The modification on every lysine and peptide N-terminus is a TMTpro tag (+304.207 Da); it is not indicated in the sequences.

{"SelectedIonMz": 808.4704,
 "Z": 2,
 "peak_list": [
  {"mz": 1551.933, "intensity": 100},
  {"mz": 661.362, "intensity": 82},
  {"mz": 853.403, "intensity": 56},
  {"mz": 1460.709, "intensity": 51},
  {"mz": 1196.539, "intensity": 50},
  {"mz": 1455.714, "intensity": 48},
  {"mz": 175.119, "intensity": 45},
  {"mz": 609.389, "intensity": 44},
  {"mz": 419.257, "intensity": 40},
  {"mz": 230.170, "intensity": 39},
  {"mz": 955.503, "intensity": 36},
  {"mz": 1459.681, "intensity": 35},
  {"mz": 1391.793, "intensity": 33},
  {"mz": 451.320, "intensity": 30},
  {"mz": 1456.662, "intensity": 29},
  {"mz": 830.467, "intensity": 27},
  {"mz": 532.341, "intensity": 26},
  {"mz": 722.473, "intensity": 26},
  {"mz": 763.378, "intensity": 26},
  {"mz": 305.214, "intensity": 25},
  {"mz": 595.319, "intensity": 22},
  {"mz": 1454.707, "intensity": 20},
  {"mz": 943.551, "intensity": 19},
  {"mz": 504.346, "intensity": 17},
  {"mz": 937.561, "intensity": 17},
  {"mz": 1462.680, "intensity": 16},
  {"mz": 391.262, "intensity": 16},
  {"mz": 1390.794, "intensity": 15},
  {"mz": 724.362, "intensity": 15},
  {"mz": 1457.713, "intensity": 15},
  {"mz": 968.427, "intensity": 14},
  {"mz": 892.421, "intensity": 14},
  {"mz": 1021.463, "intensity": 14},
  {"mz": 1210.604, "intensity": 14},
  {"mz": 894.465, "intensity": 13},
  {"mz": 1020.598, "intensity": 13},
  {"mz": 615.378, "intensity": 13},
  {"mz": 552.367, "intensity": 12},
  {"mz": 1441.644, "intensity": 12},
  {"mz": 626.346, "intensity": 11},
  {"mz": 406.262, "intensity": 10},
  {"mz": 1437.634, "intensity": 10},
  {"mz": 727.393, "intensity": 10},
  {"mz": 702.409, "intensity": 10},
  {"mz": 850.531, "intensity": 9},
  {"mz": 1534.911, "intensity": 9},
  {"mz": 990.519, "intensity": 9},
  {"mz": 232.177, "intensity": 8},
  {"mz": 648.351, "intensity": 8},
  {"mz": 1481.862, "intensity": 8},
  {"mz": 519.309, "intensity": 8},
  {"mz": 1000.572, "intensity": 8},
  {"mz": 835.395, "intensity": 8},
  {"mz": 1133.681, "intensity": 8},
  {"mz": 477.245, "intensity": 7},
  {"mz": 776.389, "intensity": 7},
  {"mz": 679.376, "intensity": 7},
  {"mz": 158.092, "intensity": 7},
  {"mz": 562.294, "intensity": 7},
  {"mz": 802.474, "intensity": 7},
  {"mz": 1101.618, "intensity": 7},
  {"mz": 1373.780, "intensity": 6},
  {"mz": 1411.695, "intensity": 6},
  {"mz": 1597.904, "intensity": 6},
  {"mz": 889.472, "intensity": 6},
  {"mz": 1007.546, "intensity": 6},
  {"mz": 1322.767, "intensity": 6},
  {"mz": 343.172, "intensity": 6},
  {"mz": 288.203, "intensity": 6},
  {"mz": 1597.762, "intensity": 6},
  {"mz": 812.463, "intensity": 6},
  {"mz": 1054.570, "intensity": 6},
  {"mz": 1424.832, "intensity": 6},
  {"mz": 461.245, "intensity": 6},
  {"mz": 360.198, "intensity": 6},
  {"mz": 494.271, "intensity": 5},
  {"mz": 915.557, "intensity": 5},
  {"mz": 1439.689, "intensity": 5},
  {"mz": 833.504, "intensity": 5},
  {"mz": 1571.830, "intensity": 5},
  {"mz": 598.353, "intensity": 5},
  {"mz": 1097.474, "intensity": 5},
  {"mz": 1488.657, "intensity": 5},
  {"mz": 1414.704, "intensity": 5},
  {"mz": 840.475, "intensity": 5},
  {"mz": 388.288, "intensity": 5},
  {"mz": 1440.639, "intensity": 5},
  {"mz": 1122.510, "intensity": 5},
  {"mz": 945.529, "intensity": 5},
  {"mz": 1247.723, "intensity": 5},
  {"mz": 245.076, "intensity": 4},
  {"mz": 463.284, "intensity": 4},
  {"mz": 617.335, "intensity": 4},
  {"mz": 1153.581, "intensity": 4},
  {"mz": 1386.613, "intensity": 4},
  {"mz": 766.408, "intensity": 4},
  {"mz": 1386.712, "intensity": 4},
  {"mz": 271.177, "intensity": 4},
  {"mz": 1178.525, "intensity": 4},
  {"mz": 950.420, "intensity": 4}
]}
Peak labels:
451.320 y(1)
552.367 y(2)
609.389 y(3)
722.473 y(4)
850.531 y(5)
937.561 y(6)
419.257 b(1)
532.341 b(2)
679.376 b(3)
766.408 b(4)
894.465 b(5)
1007.546 b(6)
833.504 y(5)-NH3
1020.598 y(7)-CH4SO
1133.681 y(8)-CH4SO
615.378 b(3)-CH4SO
661.362 b(3)-H2O
702.409 b(4)-CH4SO
830.467 b(5)-CH4SO
943.551 b(6)-CH4SO
990.519 b(6)-NH3
1000.572 b(7)-CH4SO
1101.618 b(8)-CH4SO
391.262 a(1)
504.346 a(2)
305.214 cleaved tag
Proposed peptides:
1. NLM(+15.99)SQLGTK, probability 0.99
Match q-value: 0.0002 | Protein match: Syntaxin-12 (Stx12, Q9ER00) | Organism: Mus musculus | Neutral mass: 1614.926 Da | Order not shown by the fragments: none

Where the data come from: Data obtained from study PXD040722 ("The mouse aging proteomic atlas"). The sample analysed here came from Mus musculus. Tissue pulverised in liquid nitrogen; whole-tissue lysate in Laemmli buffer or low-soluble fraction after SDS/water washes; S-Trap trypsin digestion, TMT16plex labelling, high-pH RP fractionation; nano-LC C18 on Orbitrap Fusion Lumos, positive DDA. Sample details: strain: C57BL/6J; genotype: wild type; mixed in run: ages 6, 15, 24 and 30 months. The enzyme used for digestion was trypsin. Measured on Orbitrap Fusion Lumos.